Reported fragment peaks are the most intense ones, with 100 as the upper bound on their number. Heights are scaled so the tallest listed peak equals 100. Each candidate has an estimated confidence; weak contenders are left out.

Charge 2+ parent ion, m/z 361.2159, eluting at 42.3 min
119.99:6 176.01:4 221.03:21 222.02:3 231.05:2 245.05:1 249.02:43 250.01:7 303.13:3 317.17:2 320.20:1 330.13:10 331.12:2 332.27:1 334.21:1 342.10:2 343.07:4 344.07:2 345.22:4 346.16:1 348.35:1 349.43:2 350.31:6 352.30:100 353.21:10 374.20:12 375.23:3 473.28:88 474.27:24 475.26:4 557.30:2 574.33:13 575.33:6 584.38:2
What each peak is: 317.17 [y3+], 374.20 [y4+], 473.28 [y5+], 574.33 [y6+], 249.02 [b2+], 575.33 [b6+], 330.13 [b3-H2O+], 221.03 [a2+], 352.30 [precursor-H2O++], 375.23 [y4+ isotope], 474.27 [y5+ isotope]
Possible identities:
1) FTVGGLK, probability 0.99
Modified residues: none
Chemical formula: C34H56N8O9
Calculated mass: 720.4170 Da
Error: +0.3 ppm
Cleavages seen: 5 of 6
Measured neutral mass: 720.417 Da

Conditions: Species listed for the study: Streptococcus agalactiae FSL S3-026 and Streptococcus dysgalactiae subsp. equisimilis SK1249. Peptides were generated by digestion with trypsin. Fragment m/z values are accurate only to about 0.5.